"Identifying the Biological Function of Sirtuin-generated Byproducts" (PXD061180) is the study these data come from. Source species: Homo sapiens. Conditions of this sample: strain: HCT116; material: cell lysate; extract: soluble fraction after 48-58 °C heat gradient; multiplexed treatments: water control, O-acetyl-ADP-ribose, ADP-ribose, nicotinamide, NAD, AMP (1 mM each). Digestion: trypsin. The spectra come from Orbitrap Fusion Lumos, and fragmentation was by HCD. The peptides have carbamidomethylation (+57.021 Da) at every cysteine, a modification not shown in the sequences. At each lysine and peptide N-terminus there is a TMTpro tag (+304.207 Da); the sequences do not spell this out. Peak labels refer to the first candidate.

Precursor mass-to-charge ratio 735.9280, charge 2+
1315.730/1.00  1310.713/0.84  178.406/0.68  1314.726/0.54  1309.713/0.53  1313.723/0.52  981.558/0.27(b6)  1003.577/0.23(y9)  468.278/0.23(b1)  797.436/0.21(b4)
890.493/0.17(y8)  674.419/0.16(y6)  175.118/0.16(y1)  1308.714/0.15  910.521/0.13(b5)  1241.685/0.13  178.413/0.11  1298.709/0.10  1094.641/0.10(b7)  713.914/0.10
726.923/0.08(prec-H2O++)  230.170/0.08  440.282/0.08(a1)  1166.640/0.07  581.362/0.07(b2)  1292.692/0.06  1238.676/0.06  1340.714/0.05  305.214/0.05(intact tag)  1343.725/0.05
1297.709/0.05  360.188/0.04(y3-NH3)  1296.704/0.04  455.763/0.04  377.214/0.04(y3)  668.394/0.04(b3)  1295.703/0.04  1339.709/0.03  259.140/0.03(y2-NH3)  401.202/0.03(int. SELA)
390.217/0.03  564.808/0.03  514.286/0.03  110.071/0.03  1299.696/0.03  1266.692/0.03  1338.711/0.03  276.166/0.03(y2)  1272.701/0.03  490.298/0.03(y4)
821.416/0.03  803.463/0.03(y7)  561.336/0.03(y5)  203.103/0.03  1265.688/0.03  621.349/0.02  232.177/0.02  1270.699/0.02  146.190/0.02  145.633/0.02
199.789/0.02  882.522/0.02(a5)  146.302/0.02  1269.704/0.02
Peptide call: YISELAITTR
Estimated confidence: very strong
Formula: C60[13C]7H112N14[15N]2O20
Precursor error: +0.0 ppm
Explained intensity: 28%
Cleavages seen: 9 of 9
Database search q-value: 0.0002
Protein: Ubiquitin carboxyl-terminal hydrolase 9X (USP9X, Q93008)
Taxon: Homo sapiens
Measured neutral mass: 1469.841 Da